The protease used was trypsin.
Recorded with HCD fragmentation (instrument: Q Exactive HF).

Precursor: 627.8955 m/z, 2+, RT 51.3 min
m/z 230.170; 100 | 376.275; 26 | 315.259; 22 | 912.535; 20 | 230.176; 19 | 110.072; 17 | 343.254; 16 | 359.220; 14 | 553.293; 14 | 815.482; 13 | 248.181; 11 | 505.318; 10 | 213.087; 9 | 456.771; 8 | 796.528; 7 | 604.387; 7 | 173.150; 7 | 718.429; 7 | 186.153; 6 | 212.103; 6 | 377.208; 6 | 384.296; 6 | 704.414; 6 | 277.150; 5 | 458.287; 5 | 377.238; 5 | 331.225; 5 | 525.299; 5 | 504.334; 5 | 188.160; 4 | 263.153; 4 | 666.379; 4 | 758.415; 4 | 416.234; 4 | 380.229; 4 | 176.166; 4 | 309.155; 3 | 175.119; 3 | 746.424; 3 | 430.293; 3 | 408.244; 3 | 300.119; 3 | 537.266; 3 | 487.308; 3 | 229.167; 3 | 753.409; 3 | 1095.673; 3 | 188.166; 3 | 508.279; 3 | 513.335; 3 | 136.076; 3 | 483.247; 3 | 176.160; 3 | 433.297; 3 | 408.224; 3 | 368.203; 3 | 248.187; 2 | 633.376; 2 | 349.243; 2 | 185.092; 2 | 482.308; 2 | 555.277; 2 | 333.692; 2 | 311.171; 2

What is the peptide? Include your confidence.
(tmt)-IPPNVEK(tmt)
How sure: 99%

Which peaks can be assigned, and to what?
376.275 y1; 505.318 y2; 604.387 y3; 718.429 y4; 815.482 y5; 408.244 y5^2+; 912.535 y6; 456.771 y6^2+; 343.254 b1; 487.308 y2-H2O; 315.259 a1; 309.155 internal PPN; 311.171 internal PNV; 408.224 internal PPNV; 537.266 internal PPNVE; 230.170 whole tag

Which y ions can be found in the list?
y1, y2, y3, y4, y5 and y6.

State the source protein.
Acetyl-CoA carboxylase 1 (ACACA, Q13085), residues 910 to 916.